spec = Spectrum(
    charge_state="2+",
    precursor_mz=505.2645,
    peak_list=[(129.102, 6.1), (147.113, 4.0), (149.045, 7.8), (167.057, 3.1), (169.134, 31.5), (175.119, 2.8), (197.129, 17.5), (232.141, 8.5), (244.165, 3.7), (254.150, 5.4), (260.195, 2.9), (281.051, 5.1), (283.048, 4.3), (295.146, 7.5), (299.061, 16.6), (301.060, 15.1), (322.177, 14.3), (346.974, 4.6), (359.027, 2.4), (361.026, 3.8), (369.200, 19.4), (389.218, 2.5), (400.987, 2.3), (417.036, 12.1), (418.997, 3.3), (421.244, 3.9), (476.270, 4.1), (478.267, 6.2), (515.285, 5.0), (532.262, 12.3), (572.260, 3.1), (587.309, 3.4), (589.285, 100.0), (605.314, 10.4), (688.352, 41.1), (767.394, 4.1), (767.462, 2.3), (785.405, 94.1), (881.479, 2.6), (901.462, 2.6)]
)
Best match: [Gln->pyro-Glu]-QLPVGYHGR - secure, 99%
Modifications: cyclisation to pyroglutamate on the N-terminus | Chemical formula: C46H68N14O12 | Theoretical neutral mass: 1008.5141 Da | Share of listed intensity explained: 67% | Backbone bonds with an ion: 7 of 8 | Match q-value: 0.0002 | Precursor neutral mass: 1008.514 Da
Peaks accounted for: 175.119 y1, 197.129 a2, 232.141 y2, 254.150 PVG internal, 295.146 y5²⁺, 322.177 b3, 369.200 y3, 421.244 b4, 478.267 b5, 532.262 y4, 572.260 y5-NH3, 589.285 y5, 688.352 y6, 785.405 y7

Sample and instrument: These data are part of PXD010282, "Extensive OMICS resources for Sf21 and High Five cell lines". Organisms in this study: Spodoptera frugiperda and Trichoplusia ni. Proteogenomic resource study building genome assemblies and gene predictions for the insect cell lines Sf21 (Spodoptera frugiperda) and High Five (Trichoplusia ni). Deep proteomes of each cell line were acquired to validate predicted genes; there is no experimental treatment. The sample: strain: High Five; material: cells; extract: tryptic peptides, high pH reversed-phase prefractionated; method: MaxQuant Andromeda peak list, HCD FTMS. For digestion, trypsin was used. Processing: isotope clusters collapsed and converted to charge 1; other peaks left as measured.